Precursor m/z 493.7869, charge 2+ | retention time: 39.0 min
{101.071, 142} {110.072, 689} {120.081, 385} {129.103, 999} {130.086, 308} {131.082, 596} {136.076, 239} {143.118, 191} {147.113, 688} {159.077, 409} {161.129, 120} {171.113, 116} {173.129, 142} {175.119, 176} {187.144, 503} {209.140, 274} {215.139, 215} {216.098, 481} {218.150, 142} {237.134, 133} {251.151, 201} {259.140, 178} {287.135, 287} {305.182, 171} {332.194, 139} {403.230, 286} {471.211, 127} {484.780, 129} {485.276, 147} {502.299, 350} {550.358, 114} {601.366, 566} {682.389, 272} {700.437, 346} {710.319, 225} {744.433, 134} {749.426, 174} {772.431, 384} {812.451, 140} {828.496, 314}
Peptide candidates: {"SAGAVVVANAK": "99%"}
Mods: none
Formula: C42H75N13O14
Calculated mass: 985.5556 Da
Precursor mass error: +3.6 ppm
Bonds covered: 9 of 10
Cleavage: one end was not made by the enzyme
Order taken from the database: S1-A2
Peak identities: 129.103 -> y1-H2O; 130.086 -> y1-NH3; 131.082 -> a2; 143.118 -> AV-CO internal; 147.113 -> y1; 159.077 -> b2; 171.113 -> AV internal; 216.098 -> b3; 218.150 -> y2; 259.140 -> a4; 287.135 -> b4; 332.194 -> y3; 403.230 -> y4; 484.780 -> precursor-H2O 2+; 485.276 -> b6; 502.299 -> y5; 601.366 -> y6; 700.437 -> y7; 828.496 -> y9

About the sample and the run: Digested with trypsin. Fragmented by HCD.